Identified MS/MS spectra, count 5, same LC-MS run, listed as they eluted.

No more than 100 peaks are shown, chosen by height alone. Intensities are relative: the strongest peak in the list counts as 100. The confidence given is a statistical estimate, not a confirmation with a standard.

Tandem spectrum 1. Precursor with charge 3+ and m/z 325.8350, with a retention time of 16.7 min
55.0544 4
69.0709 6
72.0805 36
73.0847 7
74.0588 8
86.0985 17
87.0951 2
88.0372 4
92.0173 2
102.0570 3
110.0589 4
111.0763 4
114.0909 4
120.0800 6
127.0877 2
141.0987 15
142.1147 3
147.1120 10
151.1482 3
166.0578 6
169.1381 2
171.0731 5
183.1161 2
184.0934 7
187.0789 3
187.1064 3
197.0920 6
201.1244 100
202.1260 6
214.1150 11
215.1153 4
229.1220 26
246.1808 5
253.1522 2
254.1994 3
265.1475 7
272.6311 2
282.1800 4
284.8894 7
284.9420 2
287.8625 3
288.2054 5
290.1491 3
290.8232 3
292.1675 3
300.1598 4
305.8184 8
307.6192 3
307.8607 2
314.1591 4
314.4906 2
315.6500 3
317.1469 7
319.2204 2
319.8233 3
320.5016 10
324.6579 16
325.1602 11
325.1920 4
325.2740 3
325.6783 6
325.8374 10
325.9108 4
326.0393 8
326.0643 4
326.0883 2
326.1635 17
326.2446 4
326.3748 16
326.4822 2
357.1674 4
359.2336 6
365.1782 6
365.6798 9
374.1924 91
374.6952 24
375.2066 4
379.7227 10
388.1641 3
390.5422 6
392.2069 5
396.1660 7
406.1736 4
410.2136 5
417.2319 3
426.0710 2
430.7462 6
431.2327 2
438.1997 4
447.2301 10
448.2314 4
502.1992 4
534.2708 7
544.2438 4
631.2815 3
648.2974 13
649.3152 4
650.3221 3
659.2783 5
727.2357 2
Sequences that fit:
1. DIVNSHYK - 0.95
Peak identities:
72.0805 imm(V)
73.0847 imm(V) iso1
74.0588 y1 2+
86.0985 imm(L/I)
88.0372 a1
147.1120 y1
201.1244 a2
202.1260 a2 iso1
214.1150 int VN
229.1220 b2
315.6500 y5-H2O 2+
319.8233 prec-H2O 3+
365.1782 y6-H2O 2+
365.6798 y6-NH3 2+
374.1924 y6 2+
374.6952 y6 2+ iso1
447.2301 y3
448.2314 y3 iso1
502.1992 int NSHY
534.2708 y4
631.2815 y5-NH3
648.2974 y5

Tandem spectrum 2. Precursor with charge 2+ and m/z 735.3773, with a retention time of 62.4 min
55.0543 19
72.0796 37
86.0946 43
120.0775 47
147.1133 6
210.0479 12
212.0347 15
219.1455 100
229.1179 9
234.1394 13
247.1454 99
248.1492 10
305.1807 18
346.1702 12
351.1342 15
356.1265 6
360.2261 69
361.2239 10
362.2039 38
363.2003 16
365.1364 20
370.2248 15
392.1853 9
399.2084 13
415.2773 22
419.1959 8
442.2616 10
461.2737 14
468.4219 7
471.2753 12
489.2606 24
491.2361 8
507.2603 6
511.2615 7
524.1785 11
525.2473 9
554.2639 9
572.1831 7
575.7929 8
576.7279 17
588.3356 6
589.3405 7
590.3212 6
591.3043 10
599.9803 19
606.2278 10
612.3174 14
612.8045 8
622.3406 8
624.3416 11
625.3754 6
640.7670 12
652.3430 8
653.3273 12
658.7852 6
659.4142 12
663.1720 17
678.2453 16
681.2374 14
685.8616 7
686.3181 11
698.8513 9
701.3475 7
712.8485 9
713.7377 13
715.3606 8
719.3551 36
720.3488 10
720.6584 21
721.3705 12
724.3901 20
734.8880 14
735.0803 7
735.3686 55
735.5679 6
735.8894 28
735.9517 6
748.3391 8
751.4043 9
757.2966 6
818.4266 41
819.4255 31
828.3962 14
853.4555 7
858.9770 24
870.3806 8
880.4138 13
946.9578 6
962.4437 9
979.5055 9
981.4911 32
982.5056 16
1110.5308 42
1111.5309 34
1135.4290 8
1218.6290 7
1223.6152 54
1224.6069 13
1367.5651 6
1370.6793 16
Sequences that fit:
1. VFLEYVEVEGASK - 0.99
Peak identities:
72.0796 imm(V)
86.0946 imm(L/I)
147.1133 y1
219.1455 a2
229.1179 int VE
247.1454 b2
248.1492 b2 iso1
305.1807 y3
360.2261 b3
362.2039 y4
392.1853 int EYV
590.3212 y6
612.3174 y11 2+
624.3416 a5
652.3430 b5
701.3475 y7-H2O
719.3551 y7
751.4043 b6
818.4266 y8
819.4255 y8 iso1
979.5055 b8
981.4911 y9
1110.5308 y10
1111.5309 y10 iso1
1218.6290 b11-H2O
1223.6152 y11
1370.6793 y12

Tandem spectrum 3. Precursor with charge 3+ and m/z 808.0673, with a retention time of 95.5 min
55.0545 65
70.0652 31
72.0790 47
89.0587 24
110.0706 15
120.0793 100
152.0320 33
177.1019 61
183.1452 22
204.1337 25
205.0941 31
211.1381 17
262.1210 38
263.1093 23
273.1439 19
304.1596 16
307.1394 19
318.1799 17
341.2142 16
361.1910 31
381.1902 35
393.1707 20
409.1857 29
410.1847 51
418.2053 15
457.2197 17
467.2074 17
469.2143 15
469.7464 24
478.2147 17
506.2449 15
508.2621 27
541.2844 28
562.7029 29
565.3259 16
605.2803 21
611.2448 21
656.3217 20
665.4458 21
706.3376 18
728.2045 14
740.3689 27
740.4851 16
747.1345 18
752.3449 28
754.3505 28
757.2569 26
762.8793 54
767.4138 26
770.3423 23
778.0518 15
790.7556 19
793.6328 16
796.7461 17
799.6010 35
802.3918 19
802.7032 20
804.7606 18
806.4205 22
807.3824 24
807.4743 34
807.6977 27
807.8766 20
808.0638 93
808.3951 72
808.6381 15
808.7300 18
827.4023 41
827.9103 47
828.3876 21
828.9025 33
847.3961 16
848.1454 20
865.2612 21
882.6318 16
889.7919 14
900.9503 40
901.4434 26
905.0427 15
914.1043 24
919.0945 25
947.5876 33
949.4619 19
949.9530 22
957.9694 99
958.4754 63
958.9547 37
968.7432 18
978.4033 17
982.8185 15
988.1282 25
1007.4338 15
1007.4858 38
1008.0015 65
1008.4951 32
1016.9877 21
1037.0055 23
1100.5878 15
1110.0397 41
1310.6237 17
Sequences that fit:
1. GFGFVNFELTDDAAHAVEALNGK - 0.90
Peak identities:
72.0790 imm(V)
110.0706 imm(H)
120.0793 imm(F)
177.1019 a2
204.1337 y2
205.0941 b2
262.1210 b3
318.1799 y3
381.1902 a4
409.1857 b4
418.2053 int GFVN
469.7464 y9 2+
508.2621 b5
605.2803 b6-NH3
706.3376 y14 2+
752.3449 b7-NH3
762.8793 y15 2+
802.3918 prec-NH3 3+
808.0638 prec 3+
808.3951 prec 3+ iso1
808.7300 prec 3+ iso2
827.4023 y16 2+
827.9103 y16 2+ iso1
900.9503 y17 2+
949.4619 y18-NH3 2+
957.9694 y18 2+
958.4754 y18 2+ iso1
1007.4858 y19 2+
1110.0397 b21 2+
1310.6237 y13

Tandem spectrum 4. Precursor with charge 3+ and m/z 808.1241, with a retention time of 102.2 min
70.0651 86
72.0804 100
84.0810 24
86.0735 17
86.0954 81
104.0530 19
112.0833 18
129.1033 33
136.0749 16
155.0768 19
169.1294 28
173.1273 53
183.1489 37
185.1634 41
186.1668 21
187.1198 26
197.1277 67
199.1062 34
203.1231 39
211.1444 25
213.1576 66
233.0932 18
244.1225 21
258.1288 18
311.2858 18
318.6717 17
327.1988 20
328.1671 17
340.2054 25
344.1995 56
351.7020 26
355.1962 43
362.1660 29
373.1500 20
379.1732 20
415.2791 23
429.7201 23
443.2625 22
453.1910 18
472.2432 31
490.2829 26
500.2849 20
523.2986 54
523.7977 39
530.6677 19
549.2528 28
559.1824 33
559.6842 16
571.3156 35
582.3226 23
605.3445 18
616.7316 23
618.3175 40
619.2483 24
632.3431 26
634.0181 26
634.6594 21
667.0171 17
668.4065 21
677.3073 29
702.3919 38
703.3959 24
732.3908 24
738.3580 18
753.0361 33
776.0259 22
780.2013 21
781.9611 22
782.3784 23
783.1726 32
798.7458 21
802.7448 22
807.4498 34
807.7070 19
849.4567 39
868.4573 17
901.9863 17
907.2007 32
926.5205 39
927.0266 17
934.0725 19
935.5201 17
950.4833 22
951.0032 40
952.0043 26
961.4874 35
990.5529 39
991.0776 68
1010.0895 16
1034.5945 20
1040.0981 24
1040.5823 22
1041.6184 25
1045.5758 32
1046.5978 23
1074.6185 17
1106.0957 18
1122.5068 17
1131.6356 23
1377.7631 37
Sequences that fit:
1. LVMVGAPEKPLELPVFPLLM[Oxidation]GR - 0.90
Peak identities:
70.0651 imm(P)
72.0804 imm(V)
84.0810 imm(K-NH3)
86.0954 imm(L/I)
104.0530 imm(M)
185.1634 a2
213.1576 b2
344.1995 b3
351.7020 y6 2+
355.1962 int PEK
379.1732 y3
443.2625 b4
500.2849 b5
523.2986 y9 2+
523.7977 y9 2+ iso1
571.3156 y10-NH3 2+
605.3445 y5
702.3919 y6
703.3959 y6 iso1
849.4567 y7
926.5205 y16 2+
927.0266 y16 2+ iso1
990.5529 y18 2+
1040.0981 y19 2+
1045.5758 y9
1377.7631 b13

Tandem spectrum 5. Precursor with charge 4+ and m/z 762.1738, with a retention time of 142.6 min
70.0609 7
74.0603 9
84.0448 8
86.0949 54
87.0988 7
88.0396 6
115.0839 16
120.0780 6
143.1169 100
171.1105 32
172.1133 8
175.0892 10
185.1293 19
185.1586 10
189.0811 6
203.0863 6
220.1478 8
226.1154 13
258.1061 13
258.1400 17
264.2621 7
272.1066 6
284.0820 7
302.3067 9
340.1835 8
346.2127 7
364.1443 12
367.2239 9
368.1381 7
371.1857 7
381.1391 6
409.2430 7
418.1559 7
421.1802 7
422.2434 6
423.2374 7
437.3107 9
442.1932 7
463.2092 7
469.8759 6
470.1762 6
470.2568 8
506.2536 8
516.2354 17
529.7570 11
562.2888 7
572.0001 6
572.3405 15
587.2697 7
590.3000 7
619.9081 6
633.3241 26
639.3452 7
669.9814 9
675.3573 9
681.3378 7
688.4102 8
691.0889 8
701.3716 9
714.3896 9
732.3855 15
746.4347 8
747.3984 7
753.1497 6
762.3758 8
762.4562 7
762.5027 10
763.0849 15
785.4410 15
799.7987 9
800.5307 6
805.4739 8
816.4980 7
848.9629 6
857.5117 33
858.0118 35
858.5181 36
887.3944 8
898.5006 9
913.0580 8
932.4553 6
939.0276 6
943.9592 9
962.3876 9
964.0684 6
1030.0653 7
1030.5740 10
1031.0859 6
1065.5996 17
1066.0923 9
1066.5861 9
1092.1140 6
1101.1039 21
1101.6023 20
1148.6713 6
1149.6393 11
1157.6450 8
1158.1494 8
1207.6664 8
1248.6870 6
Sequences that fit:
1. GISEFVVLAADTEPLEILLHLPLLAEDK - 0.90
Peak identities:
74.0603 y1 2+
84.0448 imm(E-H2O)
86.0949 imm(L/I)
87.0988 imm(L/I) iso1
88.0396 imm(D)
120.0780 imm(F)
143.1169 a2
171.1105 b2
172.1133 b2 iso1
185.1293 int LA
258.1061 int AAD
258.1400 b3
340.1835 int EPL
346.2127 int FVV
437.3107 int LPLL
516.2354 b5-H2O
572.0001 y15 3+
633.3241 b6
714.3896 b7-H2O
732.3855 b7
785.4410 y7
857.5117 y15 2+
858.0118 y15 2+ iso1
858.5181 y15 2+ iso2
898.5006 b9-H2O
1030.0653 y18 2+
1030.5740 y18 2+ iso1
1065.5996 y19 2+
1066.0923 y19 2+ iso1
1066.5861 y19 2+ iso2
1092.1140 y20-H2O 2+
1101.1039 y20 2+
1101.6023 y20 2+ iso1
1148.6713 y10
1157.6450 y21 2+
1158.1494 y21 2+ iso1

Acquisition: Taxon: Morus alba. Recorded for this sample: material: suspension culture cells; extract: total protein, phenol extraction, tryptic digest; time: 72 h. Peptides were produced with trypsin as the protease. MS instrument: 6550 iFunnel Q-TOF LC/MS | fragmentation: CID.